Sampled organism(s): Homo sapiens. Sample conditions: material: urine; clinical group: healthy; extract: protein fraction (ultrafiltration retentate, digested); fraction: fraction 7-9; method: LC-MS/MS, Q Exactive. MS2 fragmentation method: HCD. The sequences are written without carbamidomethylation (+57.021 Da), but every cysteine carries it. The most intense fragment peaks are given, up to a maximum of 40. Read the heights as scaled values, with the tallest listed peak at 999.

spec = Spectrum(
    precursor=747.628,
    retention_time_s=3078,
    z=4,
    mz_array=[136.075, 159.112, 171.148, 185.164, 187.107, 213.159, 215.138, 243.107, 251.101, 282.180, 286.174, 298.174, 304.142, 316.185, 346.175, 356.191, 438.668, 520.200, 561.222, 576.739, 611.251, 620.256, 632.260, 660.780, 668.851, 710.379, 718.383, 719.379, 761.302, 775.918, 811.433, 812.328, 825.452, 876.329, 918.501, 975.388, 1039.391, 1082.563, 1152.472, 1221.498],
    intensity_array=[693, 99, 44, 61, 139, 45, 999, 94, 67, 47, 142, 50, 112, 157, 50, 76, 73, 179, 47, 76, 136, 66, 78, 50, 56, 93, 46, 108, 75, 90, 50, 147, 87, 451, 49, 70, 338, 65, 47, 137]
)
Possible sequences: {"RM[Oxidation]PCAEDYLSVVLNQLCVLHEKTPV": "99%"}
Elemental formula: C129H211N35O40S3 | Calculated mass: 2986.4715 Da | Bonds covered: 15 of 24 | Source protein: Albumin (ALB, P02768) | Organism: Homo sapiens | Precursor neutral mass: 2986.483 Da | Residues whose order the peaks leave open: R1-M2, P3-C4, N14-L16, C17-L19, H20-K22, P24-V25
Matched peaks:
215.138: y2
316.185: y3
710.379: y6
1082.563: y9
719.379: y12²⁺
775.918: y13²⁺
825.452: y14²⁺
918.501: y16²⁺
304.142: b2
561.222: b4
632.260: b5
761.302: b6
876.329: b7
438.668: b7²⁺
1039.391: b8
520.200: b8²⁺
1152.472: b9
576.739: b9²⁺
620.256: b10²⁺
298.174: y3-H2O
812.328: b7-CH4SO
975.388: b8-CH4SO
1221.498: b10-H2O
611.251: b10-H2O²⁺
660.780: b11-H2O²⁺
159.112: int SV-CO
185.164: int VL-CO
187.107: int SV
213.159: int VL
243.107: int NQ
286.174: int SVV
356.191: int LNQ
136.075: imm(Y)